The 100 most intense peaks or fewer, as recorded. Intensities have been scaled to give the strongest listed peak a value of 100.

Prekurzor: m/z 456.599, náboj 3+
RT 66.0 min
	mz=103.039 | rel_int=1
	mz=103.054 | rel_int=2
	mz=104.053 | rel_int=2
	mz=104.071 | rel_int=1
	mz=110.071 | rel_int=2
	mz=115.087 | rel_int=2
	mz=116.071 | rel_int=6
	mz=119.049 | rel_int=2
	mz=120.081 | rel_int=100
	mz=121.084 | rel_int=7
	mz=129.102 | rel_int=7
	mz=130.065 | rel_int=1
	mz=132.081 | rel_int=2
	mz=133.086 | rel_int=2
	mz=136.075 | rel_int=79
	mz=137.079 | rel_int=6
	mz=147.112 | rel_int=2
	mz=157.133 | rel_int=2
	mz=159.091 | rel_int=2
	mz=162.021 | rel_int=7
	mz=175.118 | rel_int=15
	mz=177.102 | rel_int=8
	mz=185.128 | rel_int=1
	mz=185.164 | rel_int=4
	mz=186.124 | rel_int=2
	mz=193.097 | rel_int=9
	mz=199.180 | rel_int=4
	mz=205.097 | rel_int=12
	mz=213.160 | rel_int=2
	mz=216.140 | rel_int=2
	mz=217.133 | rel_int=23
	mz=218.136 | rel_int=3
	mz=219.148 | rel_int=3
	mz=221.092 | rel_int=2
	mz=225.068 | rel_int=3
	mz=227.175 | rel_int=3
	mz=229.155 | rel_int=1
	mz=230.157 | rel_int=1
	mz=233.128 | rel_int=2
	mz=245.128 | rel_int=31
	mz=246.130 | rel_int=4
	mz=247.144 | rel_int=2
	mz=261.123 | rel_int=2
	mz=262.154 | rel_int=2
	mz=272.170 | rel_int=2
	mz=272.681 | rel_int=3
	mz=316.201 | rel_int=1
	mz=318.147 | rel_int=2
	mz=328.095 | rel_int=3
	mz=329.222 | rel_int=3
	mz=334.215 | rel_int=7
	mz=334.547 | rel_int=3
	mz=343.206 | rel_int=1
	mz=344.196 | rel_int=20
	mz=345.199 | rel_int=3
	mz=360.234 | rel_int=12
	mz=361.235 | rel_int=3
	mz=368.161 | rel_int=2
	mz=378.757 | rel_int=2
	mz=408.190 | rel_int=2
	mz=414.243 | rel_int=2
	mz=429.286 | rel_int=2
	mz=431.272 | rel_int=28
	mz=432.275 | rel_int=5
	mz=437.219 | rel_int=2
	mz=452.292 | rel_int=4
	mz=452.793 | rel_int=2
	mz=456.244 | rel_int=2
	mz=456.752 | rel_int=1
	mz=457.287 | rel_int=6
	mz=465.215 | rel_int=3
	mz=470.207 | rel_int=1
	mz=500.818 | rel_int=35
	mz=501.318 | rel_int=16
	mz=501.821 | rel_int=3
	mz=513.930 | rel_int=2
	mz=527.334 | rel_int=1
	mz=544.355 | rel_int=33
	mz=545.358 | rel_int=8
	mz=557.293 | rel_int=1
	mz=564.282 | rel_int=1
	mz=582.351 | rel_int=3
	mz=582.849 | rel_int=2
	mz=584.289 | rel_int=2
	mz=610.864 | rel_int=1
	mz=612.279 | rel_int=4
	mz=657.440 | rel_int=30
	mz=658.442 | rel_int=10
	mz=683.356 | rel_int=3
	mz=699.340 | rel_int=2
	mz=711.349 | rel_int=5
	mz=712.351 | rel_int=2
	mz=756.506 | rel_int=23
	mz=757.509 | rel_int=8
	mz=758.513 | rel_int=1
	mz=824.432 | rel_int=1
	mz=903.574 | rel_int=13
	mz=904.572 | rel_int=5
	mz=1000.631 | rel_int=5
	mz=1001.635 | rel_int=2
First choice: FGYPFVIIAGKR (very strong)
Calculated mass: 1366.7761 Da
Bond coverage: 10 of 11
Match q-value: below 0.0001
Species: Homo sapiens
Labelled peaks: y1 (175.118), y3 (360.234), y4 (431.272), y4++ (216.140), y5 (544.355), y5++ (272.681), y6 (657.440), y6++ (329.222), y7 (756.506), y7++ (378.757), y8 (903.574), y8++ (452.292), y9 (1000.631), y9++ (500.818), y9+++ (334.215), y10++ (582.351), y11++ (610.864), b2 (205.097), b3 (368.161), b4 (465.215), b5 (612.279), b6 (711.349), b7 (824.432), y3-NH3 (343.206), y4-NH3 (414.243), y5-NH3 (527.334), a2 (177.102), a4 (437.219), a5 (584.289), a6 (683.356), int. IA-CO (157.133), int. IA (185.128), int. VI-CO (185.164), int. GK (186.124), int. GY-CO (193.097), int. II-CO (199.180), int. VI (213.160), int. PF-CO (217.133), int. FV-CO (219.148), int. GY (221.092), int. II (227.175), int. YP-CO (233.128), int. PF (245.128), int. FV (247.144), int. YP (261.123), int. GYP (318.147), int. PFV (344.196), int. YPF (408.190), imm(F) (120.081), imm(Y) (136.075), imm(F) isotope (121.084), imm(Y) isotope (137.079), int. PF-CO isotope (218.136), int. PF isotope (246.130), y9+++ isotope (334.547), int. PFV isotope (345.199), y3 isotope (361.235), y4 isotope (432.275), y8++ isotope (452.793), y9++ isotope (501.318), y9++ 2nd isotope (501.821), y5 isotope (545.358), y10++ isotope (582.849), y6 isotope (658.442), b6 isotope (712.351), y7 isotope (757.509), y7 2nd isotope (758.513), y8 isotope (904.572), y9 isotope (1001.635)

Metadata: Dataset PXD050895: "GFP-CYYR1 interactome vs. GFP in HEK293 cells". The sample was taken from Homo sapiens. Sample conditions: strain: HEK293; material: cell lysate; extract: GFP-Trap affinity pull-down. Protease: trypsin. Fragmentation: HCD; instrument: Q Exactive HF-X.